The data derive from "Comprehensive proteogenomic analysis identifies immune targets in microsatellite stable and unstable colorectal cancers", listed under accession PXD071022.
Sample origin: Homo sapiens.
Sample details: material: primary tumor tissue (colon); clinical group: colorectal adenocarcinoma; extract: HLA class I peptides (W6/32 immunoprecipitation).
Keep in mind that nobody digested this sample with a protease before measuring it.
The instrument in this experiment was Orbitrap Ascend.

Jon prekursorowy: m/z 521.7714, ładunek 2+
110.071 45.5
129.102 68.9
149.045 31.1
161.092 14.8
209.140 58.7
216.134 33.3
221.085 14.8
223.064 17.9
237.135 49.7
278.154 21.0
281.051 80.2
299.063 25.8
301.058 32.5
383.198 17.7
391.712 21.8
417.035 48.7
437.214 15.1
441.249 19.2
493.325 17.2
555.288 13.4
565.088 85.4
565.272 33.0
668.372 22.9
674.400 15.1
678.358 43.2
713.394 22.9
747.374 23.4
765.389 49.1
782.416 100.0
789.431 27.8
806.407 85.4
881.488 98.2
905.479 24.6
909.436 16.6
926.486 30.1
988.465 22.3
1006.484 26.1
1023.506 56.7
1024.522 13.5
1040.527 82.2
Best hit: HVAEQISKM 99%
Modified residues: none | Monoisotopic mass: 1041.5277 Da | Mass error: +0.5 ppm | Backbone bonds with an ion: 6 of 8 | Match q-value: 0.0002 | Protein's organism: Homo sapiens | Measured neutral mass: 1041.528 Da | Residues the ladder does not order: A3-E4, K8-M9
Ion assignments: 278.154 y2 | 806.407 y7 | 905.479 y8 | 237.135 b2 | 437.214 b4 | 565.272 b5 | 678.358 b6 | 765.389 b7 | 383.198 b7^2+ | 747.374 b7-H2O | 209.140 a2 | 110.071 imm(H)